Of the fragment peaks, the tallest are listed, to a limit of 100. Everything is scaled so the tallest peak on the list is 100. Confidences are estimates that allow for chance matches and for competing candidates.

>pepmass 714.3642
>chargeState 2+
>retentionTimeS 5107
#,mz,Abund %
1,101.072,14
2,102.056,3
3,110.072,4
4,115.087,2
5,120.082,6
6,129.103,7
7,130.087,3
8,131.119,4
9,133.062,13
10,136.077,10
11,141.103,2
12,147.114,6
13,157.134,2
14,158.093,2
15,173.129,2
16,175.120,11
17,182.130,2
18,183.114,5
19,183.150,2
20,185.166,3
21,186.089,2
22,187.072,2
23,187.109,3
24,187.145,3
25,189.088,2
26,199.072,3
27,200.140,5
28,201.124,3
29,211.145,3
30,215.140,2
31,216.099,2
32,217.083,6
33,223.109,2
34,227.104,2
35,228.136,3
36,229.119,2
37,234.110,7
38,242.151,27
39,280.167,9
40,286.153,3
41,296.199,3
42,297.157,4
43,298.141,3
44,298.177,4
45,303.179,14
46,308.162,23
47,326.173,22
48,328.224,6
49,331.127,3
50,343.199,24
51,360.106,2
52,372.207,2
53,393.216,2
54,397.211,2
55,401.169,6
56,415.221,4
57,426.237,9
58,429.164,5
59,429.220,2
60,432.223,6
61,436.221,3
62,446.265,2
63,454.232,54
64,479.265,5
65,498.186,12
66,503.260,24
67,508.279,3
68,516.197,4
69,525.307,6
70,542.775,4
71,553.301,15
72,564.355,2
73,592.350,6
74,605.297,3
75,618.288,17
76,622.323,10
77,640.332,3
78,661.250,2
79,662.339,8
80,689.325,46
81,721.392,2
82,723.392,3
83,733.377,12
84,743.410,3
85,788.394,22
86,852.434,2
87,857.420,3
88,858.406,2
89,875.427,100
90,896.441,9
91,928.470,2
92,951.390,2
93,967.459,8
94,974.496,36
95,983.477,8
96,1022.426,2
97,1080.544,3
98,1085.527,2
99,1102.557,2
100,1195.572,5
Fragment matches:
- y1, 175.120
- y2, 303.179
- y3, 432.223
- y4, 503.260
- y5, 618.288
- y6, 689.325
- y7, 788.394
- y8, 875.427
- y9, 974.496
- y10, 1102.557
- b3, 326.173
- b4, 454.232
- b5, 553.301
- b6, 640.332
- y1-NH3, 158.093
- y2-NH3, 286.153
- y8-H2O, 857.420
- y8-NH3, 858.406
- y10-NH3, 1085.527
- y10-H2O++, 542.775
- b3-H2O, 308.162
- b4-H2O, 436.221
- b6-H2O, 622.323
- b7-H2O, 721.392
- a3, 298.177
- a4, 426.237
- a5, 525.307
- internal AD, 187.072
- internal VS, 187.109
- internal TL-CO, 187.145
- internal QV-CO, 200.140
- internal TL, 215.140
- internal QV, 228.136
- internal LQ, 242.151
- internal TLQ, 343.199
- imm(Q), 101.072
- imm(E), 102.056
Possible identities:
- (-17.03)-QTLQVSVADAEQR - confident, 99%
Precursor error: +6.0 ppm; Bond coverage: 10 of 12; Order not fixed by the main ion series: Q1-L3

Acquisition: Taxon: Homo sapiens. Fragmentation was done with HCD.